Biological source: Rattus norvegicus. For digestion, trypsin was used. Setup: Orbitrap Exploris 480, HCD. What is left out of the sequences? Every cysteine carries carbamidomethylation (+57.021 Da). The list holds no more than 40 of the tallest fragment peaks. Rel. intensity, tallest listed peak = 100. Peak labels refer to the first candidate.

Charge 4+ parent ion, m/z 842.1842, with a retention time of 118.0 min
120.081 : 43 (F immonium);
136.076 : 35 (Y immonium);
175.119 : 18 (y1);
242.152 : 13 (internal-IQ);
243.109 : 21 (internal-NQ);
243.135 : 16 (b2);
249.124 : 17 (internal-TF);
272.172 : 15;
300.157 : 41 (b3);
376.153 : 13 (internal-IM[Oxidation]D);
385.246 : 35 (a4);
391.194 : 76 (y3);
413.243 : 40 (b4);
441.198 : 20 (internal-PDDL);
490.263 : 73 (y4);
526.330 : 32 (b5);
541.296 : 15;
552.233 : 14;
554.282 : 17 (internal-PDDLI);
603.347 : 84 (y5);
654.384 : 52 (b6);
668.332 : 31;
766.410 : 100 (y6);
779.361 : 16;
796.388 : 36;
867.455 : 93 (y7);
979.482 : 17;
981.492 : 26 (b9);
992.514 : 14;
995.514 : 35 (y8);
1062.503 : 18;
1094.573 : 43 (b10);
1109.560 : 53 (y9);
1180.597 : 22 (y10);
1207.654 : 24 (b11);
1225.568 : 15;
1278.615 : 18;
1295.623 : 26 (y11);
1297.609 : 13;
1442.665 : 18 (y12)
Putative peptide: LEGLIQPDDLINQLTFIM[Oxidation]DANQTYLVSER
Confidence: 90%
Mods: oxidation on M18 | Elemental formula: C148H237N37O50S | Calculated mass: 3364.6861 Da | Cleavages seen: 19 of 28 | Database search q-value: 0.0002